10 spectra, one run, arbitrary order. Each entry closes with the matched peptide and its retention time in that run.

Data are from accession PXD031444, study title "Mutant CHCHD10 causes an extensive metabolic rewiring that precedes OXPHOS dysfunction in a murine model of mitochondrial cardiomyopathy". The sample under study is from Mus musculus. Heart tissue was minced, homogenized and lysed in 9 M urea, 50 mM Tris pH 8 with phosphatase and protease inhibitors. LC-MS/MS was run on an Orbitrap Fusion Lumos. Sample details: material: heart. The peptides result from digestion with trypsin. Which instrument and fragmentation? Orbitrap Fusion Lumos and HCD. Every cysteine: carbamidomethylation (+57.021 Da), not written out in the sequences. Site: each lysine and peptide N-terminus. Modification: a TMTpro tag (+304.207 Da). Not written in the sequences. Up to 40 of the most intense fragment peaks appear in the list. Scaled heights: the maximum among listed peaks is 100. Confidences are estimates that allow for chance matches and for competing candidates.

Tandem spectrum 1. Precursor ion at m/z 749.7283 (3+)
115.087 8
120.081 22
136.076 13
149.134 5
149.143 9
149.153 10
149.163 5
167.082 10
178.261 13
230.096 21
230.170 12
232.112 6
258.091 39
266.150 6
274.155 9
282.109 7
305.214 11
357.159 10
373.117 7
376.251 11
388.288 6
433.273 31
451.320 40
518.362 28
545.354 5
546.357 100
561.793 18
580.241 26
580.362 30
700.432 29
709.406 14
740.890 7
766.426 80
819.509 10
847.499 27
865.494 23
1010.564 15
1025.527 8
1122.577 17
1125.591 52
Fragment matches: y1 +K = 451.32 | y2 +E = 580.36 | y3 +E = 709.41 | y4 +G = 766.43 | y5 +V = 865.49 | y6 +C = 1025.53 | y7 +P = 1122.58 | y7++ = 561.79 | b1 +A = 376.25 | b2 +G = 433.27 | b3 +L = 546.36 | b5 +PG = 700.43 | b6 +F = 847.50 | b7 +Y = 1010.56 | b8 +D = 1125.59 | a3 = 518.36 | a6 = 819.51 | internal PC-CO = 230.10 | internal PC = 258.09 | internal PCV = 357.16 | internal DPC = 373.12 | internal PGFYD = 580.24 | F immonium = 120.08 | Y immonium = 136.08 | intact tag = 305.21
Candidate: AGLPGFYDPCVGEEK
Estimated confidence: very high
Recorded at 71.9 min

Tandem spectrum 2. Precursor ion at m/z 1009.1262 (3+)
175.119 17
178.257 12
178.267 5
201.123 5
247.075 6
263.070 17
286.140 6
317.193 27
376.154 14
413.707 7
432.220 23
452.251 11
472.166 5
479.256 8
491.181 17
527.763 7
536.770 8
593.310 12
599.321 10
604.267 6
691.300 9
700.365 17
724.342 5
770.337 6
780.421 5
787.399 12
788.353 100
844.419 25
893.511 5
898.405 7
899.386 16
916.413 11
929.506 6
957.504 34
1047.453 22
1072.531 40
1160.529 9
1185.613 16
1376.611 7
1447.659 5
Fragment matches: y1 +R = 175.12 | y3 +AA = 317.19 | y4 +D = 432.22 | y6 +GD = 604.27 | y7 +S = 691.30 | y8 +P = 788.35 | y9 +Q = 916.41 | y10 +M = 1047.45 | y11 +L = 1160.53 | y13 +SE = 1376.61 | b1 +M(ox) = 452.25 | b2 +F = 599.32 | b3 +T = 700.37 | b4 +S = 787.40 | b5 +G = 844.42 | b6 +I = 957.50 | b7 +D = 1072.53 | b8 +L = 1185.61 | y8-H2O = 770.34 | y9-H2O = 898.41 | y9-NH3 = 899.39 | b5-CH4SO = 780.42 | b6-CH4SO = 893.51 | a6 = 929.51 | internal DM = 247.08 | internal M(ox)D = 263.07 | internal GID = 286.14 | internal DLM(ox) = 376.15 | internal PSGDD = 472.17 | internal DLM(ox)D = 491.18
Candidate: M(ox)FTSGIDLM(ox)DMASELMQPSGDDAAR
Estimated confidence: high
Not ruled out: M(ox)FTSGIDLMDM(ox)ASELMQPSGDDAAR - very low
The site of the modification is ambiguous.
Recorded at 101.5 min

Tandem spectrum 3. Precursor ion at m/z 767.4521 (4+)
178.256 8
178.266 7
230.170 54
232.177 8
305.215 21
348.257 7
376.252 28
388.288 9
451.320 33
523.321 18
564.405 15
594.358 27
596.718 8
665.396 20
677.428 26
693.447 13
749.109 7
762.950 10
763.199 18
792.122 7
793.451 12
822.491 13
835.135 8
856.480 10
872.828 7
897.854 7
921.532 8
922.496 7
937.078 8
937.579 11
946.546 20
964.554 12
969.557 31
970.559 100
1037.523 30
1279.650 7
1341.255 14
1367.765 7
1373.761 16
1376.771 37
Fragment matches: y1 +K = 451.32 | y2 +L = 564.41 | y3 +E = 693.45 | y4 +E = 822.49 | y7+++ +KTK = 596.72 | y9+++ +LE = 677.43 | y15+++ = 897.85 | b1 +A = 376.25 | b2 +F = 523.32 | b3 +A = 594.36 | b4 +A = 665.40 | b5 +Q = 793.45 | b6 +E = 922.50 | b7 +D = 1037.52 | b9 +LE = 1279.65 | b10++ +K = 856.48 | b12+++ +TK = 749.11 | b13+++ +E = 792.12 | b14+++ +E = 835.14 | b15+++ +L = 872.83 | a1 = 348.26 | precursor-H2O++++ = 762.95 | precursor-NH3++++ = 763.20 | intact tag = 305.22
Candidate: AFAAQEDLEKTKEELK
Estimated confidence: very high
Recorded at 69.3 min

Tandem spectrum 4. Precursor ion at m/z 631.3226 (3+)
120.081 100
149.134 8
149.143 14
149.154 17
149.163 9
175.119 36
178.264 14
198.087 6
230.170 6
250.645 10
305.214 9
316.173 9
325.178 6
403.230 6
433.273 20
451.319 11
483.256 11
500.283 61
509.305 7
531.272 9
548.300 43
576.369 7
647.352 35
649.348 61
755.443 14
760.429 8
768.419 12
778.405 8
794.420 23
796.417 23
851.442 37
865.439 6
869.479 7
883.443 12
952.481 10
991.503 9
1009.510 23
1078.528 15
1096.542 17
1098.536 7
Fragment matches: y1 +R = 175.12 | y3 +LD = 403.23 | y4 +P = 500.28 | y4++ = 250.65 | y5 +F = 647.35 | y6 +F = 794.42 | y7 +G = 851.44 | y8 +T = 952.48 | y9 +G = 1009.51 | y10 +S = 1096.54 | b1 +Q = 433.27 | b2 +D = 548.30 | b3 +T = 649.35 | b4 +F = 796.42 | b5 +S = 883.44 | b8 +GTG = 1098.54 | y4-NH3 = 483.26 | y9-H2O = 991.50 | y10-H2O = 1078.53 | b2-NH3 = 531.27 | b4-H2O = 778.41 | b5-H2O = 865.44 | a4 = 768.42 | F immonium = 120.08 | intact tag = 305.21
Candidate: QDTFSGTGFFPLDR
Estimated confidence: very high
Recorded at 79.8 min

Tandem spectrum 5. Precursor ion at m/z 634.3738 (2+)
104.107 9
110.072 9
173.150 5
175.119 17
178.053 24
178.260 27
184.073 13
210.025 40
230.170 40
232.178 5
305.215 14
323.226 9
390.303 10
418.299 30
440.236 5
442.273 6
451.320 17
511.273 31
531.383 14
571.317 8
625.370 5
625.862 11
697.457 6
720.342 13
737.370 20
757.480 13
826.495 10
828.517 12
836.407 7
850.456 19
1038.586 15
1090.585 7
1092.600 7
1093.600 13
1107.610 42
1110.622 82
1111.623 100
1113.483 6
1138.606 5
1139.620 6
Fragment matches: y1 +R = 175.12 | y3 +HQ = 440.24 | y4 +A = 511.27 | y6 +PE = 737.37 | y7 +L = 850.46 | b1 +I = 418.30 | b2 +L = 531.38 | b4 +PE = 757.48 | b5 +A = 828.52 | y6-NH3 = 720.34 | a1 = 390.30 | precursor-H2O++ = 625.37 | precursor-NH3++ = 625.86 | H immonium = 110.07 | intact tag = 305.22
Candidate: ILPEAHQR
Estimated confidence: very high
Recorded at 25.9 min

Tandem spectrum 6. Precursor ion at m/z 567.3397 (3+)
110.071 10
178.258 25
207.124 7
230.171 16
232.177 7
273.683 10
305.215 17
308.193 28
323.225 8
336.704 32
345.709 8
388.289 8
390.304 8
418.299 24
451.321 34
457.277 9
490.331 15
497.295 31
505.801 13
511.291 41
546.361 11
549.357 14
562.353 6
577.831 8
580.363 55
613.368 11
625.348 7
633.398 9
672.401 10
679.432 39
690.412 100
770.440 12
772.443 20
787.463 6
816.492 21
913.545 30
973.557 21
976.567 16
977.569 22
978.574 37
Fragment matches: y1 +K = 451.32 | y2 +E = 580.36 | y3 +V = 679.43 | y4 +H = 816.49 | y5 +P = 913.55 | y5++ = 457.28 | y6++ +P = 505.80 | y8++ +SG = 577.83 | b1 +I = 418.30 | b2 +Q = 546.36 | b4 +SG = 690.41 | b5 +P = 787.46 | b7++ +PH = 511.29 | b9++ +VE = 625.35 | y2-H2O = 562.35 | b4-H2O = 672.40 | b5-NH3 = 770.44 | a1 = 390.30 | H immonium = 110.07 | intact tag = 305.22
Candidate: IQSGPPHVEK
Estimated confidence: very high
Recorded at 32.0 min

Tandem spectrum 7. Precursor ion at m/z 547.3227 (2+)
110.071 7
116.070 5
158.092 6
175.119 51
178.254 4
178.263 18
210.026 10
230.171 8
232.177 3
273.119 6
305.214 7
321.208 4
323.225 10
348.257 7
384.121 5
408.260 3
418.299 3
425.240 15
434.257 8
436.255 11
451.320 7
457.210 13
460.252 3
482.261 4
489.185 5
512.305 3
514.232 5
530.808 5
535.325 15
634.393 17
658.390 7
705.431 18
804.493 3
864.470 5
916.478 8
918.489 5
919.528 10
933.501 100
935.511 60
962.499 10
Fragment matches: y1 +R = 175.12 | y4 +AVD = 460.25 | y6 +VV = 658.39 | b1 +M = 436.26 | b2 +V = 535.33 | b3 +V = 634.39 | b4 +A = 705.43 | b5 +V = 804.49 | b6 +D = 919.53 | y1-NH3 = 158.09 | y2-NH3 = 273.12 | a1 = 408.26 | intact tag = 305.21
Candidate: MVVAVDR
Estimated confidence: very high
Recorded at 37.1 min

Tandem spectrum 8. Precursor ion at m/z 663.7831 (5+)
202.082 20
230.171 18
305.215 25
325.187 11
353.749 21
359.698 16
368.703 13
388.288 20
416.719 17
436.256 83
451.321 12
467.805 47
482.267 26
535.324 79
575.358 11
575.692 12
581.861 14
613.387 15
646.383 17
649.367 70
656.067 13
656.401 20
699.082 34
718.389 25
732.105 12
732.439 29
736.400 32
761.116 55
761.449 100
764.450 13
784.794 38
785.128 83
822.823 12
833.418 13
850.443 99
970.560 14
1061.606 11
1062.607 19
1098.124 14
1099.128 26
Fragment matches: y1 +K = 451.32 | y3++ +VR = 353.75 | y5++ +VE = 467.81 | y7++ +ID = 581.86 | y8++ +E = 646.38 | y9+++ +K = 575.36 | y11+++ +EL = 656.07 | y12+++ +E = 699.08 | y13+++ +V = 732.11 | y14+++ +S = 761.12 | y15+++ +A = 784.79 | b1 +M = 436.26 | b2 +V = 535.32 | b3 +N = 649.37 | b4 +S = 736.40 | b5 +N = 850.44 | b4-H2O = 718.39 | b5-NH3 = 833.42 | internal NS = 202.08 | intact tag = 305.22 | y9+++ isotope = 575.69 | y11+++ isotope = 656.40 | y13+++ isotope = 732.44 | y14+++ isotope = 761.45 | y15+++ isotope = 785.13
Candidate: MVNSNLASVEELKEIDVEVRK
Estimated confidence: very high
Recorded at 81.4 min

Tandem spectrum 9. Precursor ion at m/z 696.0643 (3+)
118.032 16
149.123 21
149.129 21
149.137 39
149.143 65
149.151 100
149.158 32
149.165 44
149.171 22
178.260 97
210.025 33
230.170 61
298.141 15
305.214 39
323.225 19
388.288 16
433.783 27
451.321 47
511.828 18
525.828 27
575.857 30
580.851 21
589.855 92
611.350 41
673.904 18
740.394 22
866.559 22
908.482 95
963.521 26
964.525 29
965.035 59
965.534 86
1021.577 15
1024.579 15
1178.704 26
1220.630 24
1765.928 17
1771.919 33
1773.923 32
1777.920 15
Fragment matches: y1 +K = 451.32 | y2 +C = 611.35 | y3 +E = 740.39 | y5 +PA = 908.48 | y8 +PSQ = 1220.63 | b2 +KE = 866.56 | b2++ = 433.78 | b4++ +PS = 525.83 | b5 +Q = 1178.70 | b5++ = 589.86 | b7++ +PA = 673.90 | b5-H2O++ = 580.85 | internal PAE = 298.14 | intact tag = 305.21
Candidate: KEPSQPAECK
Estimated confidence: very high
Recorded at 21.5 min

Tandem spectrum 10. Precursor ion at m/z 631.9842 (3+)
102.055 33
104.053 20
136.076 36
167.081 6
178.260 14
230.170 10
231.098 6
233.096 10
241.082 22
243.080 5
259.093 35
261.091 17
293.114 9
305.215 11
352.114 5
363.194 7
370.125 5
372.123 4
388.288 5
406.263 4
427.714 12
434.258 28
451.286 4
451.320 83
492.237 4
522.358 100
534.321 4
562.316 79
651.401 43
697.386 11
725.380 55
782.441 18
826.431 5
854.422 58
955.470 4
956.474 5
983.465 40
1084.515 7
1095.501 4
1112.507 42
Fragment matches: y1 +K = 451.32 | y2 +A = 522.36 | y3 +E = 651.40 | y4 +M = 782.44 | b1 +E = 434.26 | b2 +Q = 562.32 | b3 +Y = 725.38 | b4 +E = 854.42 | b5 +E = 983.47 | b6 +E = 1112.51 | a1 = 406.26 | a2 = 534.32 | a3 = 697.39 | a4 = 826.43 | a5 = 955.47 | a6 = 1084.52 | internal EE-CO = 231.10 | internal EM-CO = 233.10 | internal EE-H2O = 241.08 | internal EM-H2O = 243.08 | internal EE = 259.09 | internal EM = 261.09 | internal YE = 293.11 | E immonium = 102.06 | M immonium = 104.05 | Y immonium = 136.08 | intact tag = 305.22 | a5 isotope = 956.47
Candidate: EQYEEEMEAK
Estimated confidence: very high
Recorded at 107.2 min